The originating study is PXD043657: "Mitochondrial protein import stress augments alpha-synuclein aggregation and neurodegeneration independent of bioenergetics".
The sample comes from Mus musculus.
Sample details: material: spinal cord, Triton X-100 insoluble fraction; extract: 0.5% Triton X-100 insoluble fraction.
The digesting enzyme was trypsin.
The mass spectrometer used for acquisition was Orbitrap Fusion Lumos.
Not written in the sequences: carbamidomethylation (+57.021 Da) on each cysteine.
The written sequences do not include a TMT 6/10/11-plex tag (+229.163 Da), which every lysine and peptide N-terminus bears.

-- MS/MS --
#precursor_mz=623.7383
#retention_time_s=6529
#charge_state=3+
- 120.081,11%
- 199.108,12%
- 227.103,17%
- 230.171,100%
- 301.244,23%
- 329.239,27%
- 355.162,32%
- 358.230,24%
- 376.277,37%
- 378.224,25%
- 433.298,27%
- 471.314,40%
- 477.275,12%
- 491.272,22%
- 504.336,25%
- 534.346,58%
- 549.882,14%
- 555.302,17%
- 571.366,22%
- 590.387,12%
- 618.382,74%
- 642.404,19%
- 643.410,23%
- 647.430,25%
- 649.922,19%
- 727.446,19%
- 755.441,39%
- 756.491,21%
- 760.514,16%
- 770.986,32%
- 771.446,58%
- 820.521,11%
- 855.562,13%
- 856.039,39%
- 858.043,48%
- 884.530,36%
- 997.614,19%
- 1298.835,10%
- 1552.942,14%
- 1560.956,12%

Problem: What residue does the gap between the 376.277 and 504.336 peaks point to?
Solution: Taking the difference yields 128.059, in agreement with glutamine (Q), residue mass 128.059.

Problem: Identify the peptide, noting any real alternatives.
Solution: VLEAELLVLRQK (confidence 99%)

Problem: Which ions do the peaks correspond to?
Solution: {"230.171": "cleaved tag", "301.244": "a1", "329.239": "b1", "376.277": "y1", "504.336": "y2", "549.882": "y7^2", "571.366": "b3", "642.404": "b4", "643.410": "y3-17", "649.922": "y9^2", "756.491": "y4-17", "770.986": "y11^2", "771.446": "b5", "855.562": "y5-17", "884.530": "b6", "997.614": "b7", "1298.835": "y9"}
Likely interfering peptide: QLFHPEQLITGK/3 at m/z 623.71, with y2 433.298, b2 471.314, y3 534.346, b3 618.382, y4 647.430, b4 755.441, y5 760.514